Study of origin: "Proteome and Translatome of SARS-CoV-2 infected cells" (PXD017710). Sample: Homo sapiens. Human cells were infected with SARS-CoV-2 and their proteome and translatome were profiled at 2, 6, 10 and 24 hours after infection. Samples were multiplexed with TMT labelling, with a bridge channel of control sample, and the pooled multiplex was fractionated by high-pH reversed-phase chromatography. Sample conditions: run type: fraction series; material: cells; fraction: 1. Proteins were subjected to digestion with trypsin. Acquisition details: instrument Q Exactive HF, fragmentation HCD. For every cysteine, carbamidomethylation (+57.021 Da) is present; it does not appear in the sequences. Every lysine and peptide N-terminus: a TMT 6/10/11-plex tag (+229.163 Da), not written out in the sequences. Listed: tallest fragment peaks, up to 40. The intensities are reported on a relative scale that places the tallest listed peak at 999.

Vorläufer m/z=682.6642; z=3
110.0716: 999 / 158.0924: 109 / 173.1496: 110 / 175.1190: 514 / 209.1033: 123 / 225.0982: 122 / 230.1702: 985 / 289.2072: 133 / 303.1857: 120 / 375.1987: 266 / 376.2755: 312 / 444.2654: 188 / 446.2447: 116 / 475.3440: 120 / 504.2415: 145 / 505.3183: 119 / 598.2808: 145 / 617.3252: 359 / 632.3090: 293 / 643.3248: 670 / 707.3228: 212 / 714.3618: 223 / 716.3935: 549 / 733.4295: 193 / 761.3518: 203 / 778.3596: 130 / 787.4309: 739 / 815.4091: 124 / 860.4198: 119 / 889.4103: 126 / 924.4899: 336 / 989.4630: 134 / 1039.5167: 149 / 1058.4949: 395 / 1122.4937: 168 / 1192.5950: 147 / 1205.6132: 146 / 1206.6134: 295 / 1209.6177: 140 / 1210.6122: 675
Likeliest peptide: SM(+15.99)QDATQDHAVLEAER, probability 0.99
PTMs: oxidation on M2; Molecular formula: C80[13C]4H137N24[15N]O32S; Intensity explained: 67%; Backbone bonds with an ion: 10 of 15; Protein: Cingulin (CGN, Q9P2M7); Location: 532-547; Organism: Homo sapiens; Stretches of unproven order: S1-D4, T6-Q7, A14-E15
Assignments: 110.0716: imm(H) | 158.0924: y1-NH3 | 175.1190: y1 | 209.1033: internal-HA | 230.1702: whole tag | 289.2072: a1 | 375.1987: y3 | 504.2415: y4 | 617.3252: y5 | 643.3248: b4-CH4SO | 707.3228: b4 | 714.3618: b5-CH4SO | 716.3935: y6 | 778.3596: b5 | 787.4309: y7 | 815.4091: b6-CH4SO | 924.4899: y8 | 989.4630: b7-H2O | 1039.5167: y9 | 1058.4949: b8-CH4SO | 1122.4937: b8